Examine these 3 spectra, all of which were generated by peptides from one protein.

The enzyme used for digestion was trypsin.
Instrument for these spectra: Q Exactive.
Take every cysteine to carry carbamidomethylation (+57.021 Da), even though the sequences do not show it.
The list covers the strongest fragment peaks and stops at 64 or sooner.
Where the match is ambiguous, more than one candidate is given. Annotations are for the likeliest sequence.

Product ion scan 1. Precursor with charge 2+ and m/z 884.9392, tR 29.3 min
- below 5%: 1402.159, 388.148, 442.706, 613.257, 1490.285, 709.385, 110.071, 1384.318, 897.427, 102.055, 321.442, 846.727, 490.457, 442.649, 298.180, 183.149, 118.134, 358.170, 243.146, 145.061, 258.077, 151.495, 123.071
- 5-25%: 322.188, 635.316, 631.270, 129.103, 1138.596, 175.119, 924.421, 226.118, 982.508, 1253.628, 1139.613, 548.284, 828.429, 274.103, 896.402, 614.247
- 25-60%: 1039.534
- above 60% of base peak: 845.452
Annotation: 175.119 -> y1; 322.188 -> y2; 548.284 -> y4; 635.316 -> y5; 845.452 -> y7; 982.508 -> y8; 1039.534 -> y9; 1138.596 -> y10; 1253.628 -> y11; 145.061 -> b2; 274.103 -> b3; 388.148 -> b4; 631.270 -> b6; 924.421 -> b9; 828.429 -> y7-NH3; 613.257 -> b6-H2O; 614.247 -> b6-NH3; 243.146 -> int. NK; 358.170 -> int. NKD; 102.055 -> imm. E; 110.071 -> imm. H
Assignment: SGENKDVGHPISPEFR
Assignment confidence: 0.99

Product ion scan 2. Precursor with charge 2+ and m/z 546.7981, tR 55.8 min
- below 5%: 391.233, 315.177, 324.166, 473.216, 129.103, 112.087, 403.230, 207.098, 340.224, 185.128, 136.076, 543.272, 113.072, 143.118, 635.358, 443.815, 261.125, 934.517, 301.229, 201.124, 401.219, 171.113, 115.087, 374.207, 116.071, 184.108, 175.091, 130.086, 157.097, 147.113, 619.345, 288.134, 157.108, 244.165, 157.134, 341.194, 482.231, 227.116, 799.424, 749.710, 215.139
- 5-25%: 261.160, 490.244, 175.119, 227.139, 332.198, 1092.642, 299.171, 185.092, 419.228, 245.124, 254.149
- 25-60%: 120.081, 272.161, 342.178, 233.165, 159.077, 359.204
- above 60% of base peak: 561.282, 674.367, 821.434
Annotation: 175.119 -> y1; 359.204 -> y3; 490.244 -> y4; 561.282 -> y5; 674.367 -> y6; 821.434 -> y7; 934.517 -> y8; 159.077 -> b2; 272.161 -> b3; 419.228 -> b4; 157.108 -> y1-H2O; 245.124 -> y2-NH3; 341.194 -> y3-H2O; 342.178 -> y3-NH3; 473.216 -> y4-NH3; 543.272 -> y5-H2O; 254.149 -> b3-H2O; 401.219 -> b4-H2O; 244.165 -> a3; 391.233 -> a4; 143.118 -> int. GL-CO; 157.097 -> int. PS-CO; 157.134 -> int. IA-CO; 171.113 -> int. GL; 185.092 -> int. PS; 185.128 -> int. IA; 233.165 -> int. LF-CO; 261.160 -> int. LF; 332.198 -> int. FIA; 112.087 -> imm. R-NH3; 120.081 -> imm. F
Assignment: TGLFIAMPSR
Assignment confidence: 0.99

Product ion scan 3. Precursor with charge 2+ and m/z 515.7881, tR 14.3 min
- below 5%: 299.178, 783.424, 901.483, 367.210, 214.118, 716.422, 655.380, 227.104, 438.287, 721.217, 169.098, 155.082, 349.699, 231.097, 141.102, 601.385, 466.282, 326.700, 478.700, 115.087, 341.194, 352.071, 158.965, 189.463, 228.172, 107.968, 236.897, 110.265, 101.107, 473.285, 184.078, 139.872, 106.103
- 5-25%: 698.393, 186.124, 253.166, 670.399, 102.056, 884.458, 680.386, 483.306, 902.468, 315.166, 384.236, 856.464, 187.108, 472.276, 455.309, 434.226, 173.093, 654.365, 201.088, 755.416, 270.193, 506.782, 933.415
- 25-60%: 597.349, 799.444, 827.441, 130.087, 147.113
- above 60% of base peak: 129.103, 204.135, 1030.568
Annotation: 147.113 -> y1; 204.135 -> y2; 434.226 -> y4; 270.193 -> b2; 384.236 -> b3; 483.306 -> b4; 597.349 -> b5; 299.178 -> b5²⁺; 698.393 -> b6; 349.699 -> b6²⁺; 827.441 -> b7; 884.458 -> b8; 129.103 -> y1-H2O; 130.087 -> y1-NH3; 186.124 -> y2-H2O; 187.108 -> y2-NH3; 315.166 -> y3-H2O; 253.166 -> b2-NH3; 367.210 -> b3-NH3; 466.282 -> b4-NH3; 680.386 -> b6-H2O; 455.309 -> a4; 670.399 -> a6; 799.444 -> a7; 856.464 -> a8; 506.782 -> p-H2O²⁺; 1030.568 -> p; 214.118 -> int. NV; 231.097 -> int. TE; 101.107 -> imm. K; 102.056 -> imm. E
Assignment: IRNVNTEGK
Assignment confidence: 0.99

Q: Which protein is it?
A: Putative septation protein SpoVG (spoVG, A0A0B7GSD7, Treponema phagedenis).

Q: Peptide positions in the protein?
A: IRNVNTEGK (8-16), TGLFIAMPSR (41-50), SGENKDVGHPISPEFR (54-69).

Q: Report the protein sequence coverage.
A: 35 of 91 residues (38%).